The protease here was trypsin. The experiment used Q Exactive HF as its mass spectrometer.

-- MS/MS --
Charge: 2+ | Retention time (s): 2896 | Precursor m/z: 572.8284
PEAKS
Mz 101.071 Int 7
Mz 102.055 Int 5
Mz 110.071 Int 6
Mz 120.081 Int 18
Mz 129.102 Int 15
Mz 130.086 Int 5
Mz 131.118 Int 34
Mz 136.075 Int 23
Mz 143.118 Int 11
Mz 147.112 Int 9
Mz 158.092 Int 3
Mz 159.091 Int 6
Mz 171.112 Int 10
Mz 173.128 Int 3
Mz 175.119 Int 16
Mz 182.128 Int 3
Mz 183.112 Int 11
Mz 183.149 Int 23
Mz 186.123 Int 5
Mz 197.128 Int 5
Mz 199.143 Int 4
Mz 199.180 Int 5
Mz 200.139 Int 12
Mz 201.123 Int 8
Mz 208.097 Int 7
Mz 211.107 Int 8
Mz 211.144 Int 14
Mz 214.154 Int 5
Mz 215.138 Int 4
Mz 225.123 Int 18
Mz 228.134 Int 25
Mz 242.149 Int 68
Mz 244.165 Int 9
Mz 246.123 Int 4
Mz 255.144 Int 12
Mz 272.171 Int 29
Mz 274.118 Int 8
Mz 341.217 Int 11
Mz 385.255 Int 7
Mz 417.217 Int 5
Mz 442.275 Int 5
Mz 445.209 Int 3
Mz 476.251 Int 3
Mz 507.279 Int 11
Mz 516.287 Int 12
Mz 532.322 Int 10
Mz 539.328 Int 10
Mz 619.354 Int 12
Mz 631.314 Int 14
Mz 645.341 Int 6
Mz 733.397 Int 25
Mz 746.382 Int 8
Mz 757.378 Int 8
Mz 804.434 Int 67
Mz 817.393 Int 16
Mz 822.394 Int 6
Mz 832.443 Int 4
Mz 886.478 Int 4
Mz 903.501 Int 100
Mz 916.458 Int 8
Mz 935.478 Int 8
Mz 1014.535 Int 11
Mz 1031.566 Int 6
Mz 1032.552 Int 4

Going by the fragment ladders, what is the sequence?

The precursor's neutral mass is 1143.642 Da, given m/z 572.8284 and charge 2+.

y series, C-terminal end first, starting from the mass of water plus a proton (19.018):
y1 175.119: +156.101 = R
y2 272.171: +97.052 = P
y3 385.255: +113.084 = L/I
y4 532.322: +147.067 = F
y5 619.354: +87.032 = S
y6 733.397: +114.043 = N
y7 804.434: +71.037 = A
y8 903.501: +99.067 = V
y9 1031.566: +128.065 = Q
How far from the last y ion to MH+? 113.08 = L/I

Starting from a proton (1.007), the b series reads from the N-terminus:
b2 242.149: +241.142 = a gap that fits L/I + Q (order open)
b3 341.217: +99.068 = V

Peptide: IQVANSFIPR | calculated mass: 1143.640 Da. The mass differences alone cannot distinguish L from I.

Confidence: secure
Assignments:
y8	903.501
b2	242.149
y7	804.434
y2	272.171
QV internal	228.134
y6	733.397
IP-CO internal	183.149
b2-NH3	225.123
immonium F	120.081
y1	175.119
IP internal	211.144
y2-NH3	255.144
QV-CO internal	200.139
y5	619.354
y9(2+)	516.287
VA-CO internal	143.118
b3	341.217
y9-H2O(2+)	507.279
y9-NH3	1014.535
y4	532.322
VA internal	171.112
immonium Q	101.071
y3	385.255
y9	1031.566
a2	214.154
y8-NH3	886.478
y1-NH3	158.092